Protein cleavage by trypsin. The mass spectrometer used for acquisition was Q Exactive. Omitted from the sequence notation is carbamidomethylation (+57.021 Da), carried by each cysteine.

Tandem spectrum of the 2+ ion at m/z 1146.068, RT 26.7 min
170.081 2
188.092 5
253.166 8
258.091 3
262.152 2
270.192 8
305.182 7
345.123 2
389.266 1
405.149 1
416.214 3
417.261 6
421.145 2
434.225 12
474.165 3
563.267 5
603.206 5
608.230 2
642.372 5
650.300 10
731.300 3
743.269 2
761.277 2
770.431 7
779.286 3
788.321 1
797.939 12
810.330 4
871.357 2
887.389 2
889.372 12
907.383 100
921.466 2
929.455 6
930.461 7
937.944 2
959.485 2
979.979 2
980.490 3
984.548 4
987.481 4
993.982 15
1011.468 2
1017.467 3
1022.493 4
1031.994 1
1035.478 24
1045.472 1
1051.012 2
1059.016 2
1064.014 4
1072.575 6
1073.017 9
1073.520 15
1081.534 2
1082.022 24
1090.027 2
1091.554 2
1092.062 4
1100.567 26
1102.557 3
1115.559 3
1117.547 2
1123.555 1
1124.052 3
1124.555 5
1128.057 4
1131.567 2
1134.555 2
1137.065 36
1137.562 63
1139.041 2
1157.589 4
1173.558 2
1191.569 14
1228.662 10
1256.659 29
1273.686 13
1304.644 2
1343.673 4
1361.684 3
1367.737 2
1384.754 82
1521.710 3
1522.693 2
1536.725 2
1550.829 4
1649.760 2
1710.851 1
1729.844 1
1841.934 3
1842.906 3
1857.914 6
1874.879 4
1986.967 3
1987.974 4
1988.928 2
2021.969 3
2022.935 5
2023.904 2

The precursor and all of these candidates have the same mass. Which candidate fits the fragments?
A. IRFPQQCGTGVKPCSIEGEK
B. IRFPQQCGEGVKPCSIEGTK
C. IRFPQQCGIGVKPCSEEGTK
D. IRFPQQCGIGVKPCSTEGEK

The answer is C, IRFPQQCGIGVKPCSEEGTK. The number of matched b and y ions is 16 for A, 23 for B, 32 for C and 27 for D.

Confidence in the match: confident
Peak labels: y8 at 907.383 | b12 at 1384.754 | p-17^2 at 1137.562 | p-18^2 at 1137.065 | b11 at 1256.659 | b9 at 1100.567 | y9 at 1035.478 | b19^2 13C at 1073.520 | b17^2 at 993.982 | y11 at 1191.569 | y4 at 434.225 | y8-18 at 889.372 | y6 at 650.300 | a11 at 1228.662 | b19^2 at 1073.017 | b2 at 270.192 | b2-17 at 253.166 | y3 at 305.182 | b6 at 770.431 | b7 at 930.461 | b3 at 417.261 | b16 at 1857.914 | a9 at 1072.575 | b16^2 at 929.455 | y5 at 563.267 | int. PCSEE at 603.206 | b5 at 642.372 | y17 at 1874.879 | b8 at 987.481 | b10 at 1157.589 | b19-18^2 at 1064.014 | b18^2 at 1022.493 | y7 at 810.330 | b17 13C at 1987.974 | y13-18 at 1343.673 | y13 at 1361.684 | int. PCSE at 474.165 | y14 at 1521.710 | y4-18 at 416.214 | int. PC at 258.091 | b17 at 1986.967 | y9-18 at 1017.467 | y17^2 at 937.944 | a8 at 959.485 | y18^2 at 1011.468 | y10 at 1134.555 | y14 13C at 1522.693 | y12 at 1304.644 | b12-17 at 1367.737 | y15 at 1649.760 | int. PCS at 345.123 | y11-18 at 1173.558 | a3 at 389.266 | b15-18 at 1710.851